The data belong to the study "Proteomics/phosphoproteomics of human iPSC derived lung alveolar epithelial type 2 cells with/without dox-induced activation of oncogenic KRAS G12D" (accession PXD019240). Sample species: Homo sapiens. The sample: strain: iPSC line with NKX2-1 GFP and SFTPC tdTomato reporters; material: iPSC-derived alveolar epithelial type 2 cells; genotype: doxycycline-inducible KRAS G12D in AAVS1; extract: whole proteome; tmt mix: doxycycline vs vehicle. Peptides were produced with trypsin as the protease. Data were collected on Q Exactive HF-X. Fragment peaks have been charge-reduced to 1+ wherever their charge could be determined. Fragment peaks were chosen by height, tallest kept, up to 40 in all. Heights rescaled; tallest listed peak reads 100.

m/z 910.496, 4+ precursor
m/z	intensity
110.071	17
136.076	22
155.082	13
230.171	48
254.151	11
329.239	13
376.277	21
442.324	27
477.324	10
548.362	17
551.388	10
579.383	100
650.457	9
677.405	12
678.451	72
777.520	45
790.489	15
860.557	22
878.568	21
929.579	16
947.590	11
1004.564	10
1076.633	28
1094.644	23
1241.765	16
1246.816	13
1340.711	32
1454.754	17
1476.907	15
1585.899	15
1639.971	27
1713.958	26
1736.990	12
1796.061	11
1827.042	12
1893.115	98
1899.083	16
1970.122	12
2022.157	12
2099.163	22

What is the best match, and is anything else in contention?
(+229.16)-VIHVVTSEMDNYEPGVYTEK(+229.16)VLEATK(+229.16) (confidence 0.99)

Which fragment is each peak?
579.38 b3+, 1893.12 y13+, 678.45 b4+, 230.17 intact tag, 777.52 b5+, 1340.71 b10+, 1076.63 b8-H2O+, 1639.97 y10+, 442.32 b2+, 1094.64 b8+, 136.08 Y immonium, 860.56 b6-H2O+, 376.28 y1+, 878.57 b6+, 548.36 y3+, 110.07 H immonium, 1454.75 b11+, 1476.91 y9+, 790.49 y5+, 155.08 internal PG, 1246.82 y7+, 329.24 b1+, 677.41 y4+, 2022.16 y14+, 1796.06 y12+, 254.15 internal PGV, 947.59 b7-H2O+, 477.32 y2+, 551.39 a3+, 650.46 a4+

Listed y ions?
y1, y2, y3, y4, y5, y7, y9, y10, y12, y13 and y14.

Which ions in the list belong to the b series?
b1, b2, b3, b4, b5, b6, b8, b10 and b11.

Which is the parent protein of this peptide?
Catenin alpha-1 (CTNNA1, P35221), residues 552 to 577.

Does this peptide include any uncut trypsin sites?
Count: 1. Location: after K20.